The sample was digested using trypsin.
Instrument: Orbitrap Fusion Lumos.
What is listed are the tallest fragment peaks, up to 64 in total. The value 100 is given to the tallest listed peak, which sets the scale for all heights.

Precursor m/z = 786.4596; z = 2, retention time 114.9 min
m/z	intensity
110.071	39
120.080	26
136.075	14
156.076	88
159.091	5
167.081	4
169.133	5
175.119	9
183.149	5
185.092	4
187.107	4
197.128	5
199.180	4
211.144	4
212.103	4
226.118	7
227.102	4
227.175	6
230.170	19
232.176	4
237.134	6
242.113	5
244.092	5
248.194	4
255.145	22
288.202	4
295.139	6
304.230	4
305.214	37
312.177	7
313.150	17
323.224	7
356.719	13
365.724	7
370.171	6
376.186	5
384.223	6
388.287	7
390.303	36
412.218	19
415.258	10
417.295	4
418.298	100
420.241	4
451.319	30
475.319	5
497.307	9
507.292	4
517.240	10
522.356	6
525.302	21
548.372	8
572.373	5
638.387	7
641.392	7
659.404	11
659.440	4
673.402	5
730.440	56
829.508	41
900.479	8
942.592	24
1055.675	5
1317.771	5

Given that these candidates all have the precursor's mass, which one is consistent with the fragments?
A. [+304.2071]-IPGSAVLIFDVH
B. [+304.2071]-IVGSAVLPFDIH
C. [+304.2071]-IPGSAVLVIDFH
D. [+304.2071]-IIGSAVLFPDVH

A: [+304.2071]-IPGSAVLIFDVH.

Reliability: 0.99
Labelled peaks: y1 at 156.08; y2 at 255.15; y3 at 370.17; y4 at 517.24; b1 at 418.30; b3 at 572.37; b4 at 659.40; b5 at 730.44; b6 at 829.51; b7 at 942.59; b8 at 1055.68; b10 at 1317.77; y2-H2O at 237.13; b4-H2O at 641.39; a1 at 390.30; int LI-CO at 199.18; int LI at 227.18; int PGS at 242.11; int PGSA at 313.15; int IFD at 376.19; int PGSAV at 412.22; int PGSAVL at 525.30; imm. H at 110.07; imm. F at 120.08; whole tag at 305.21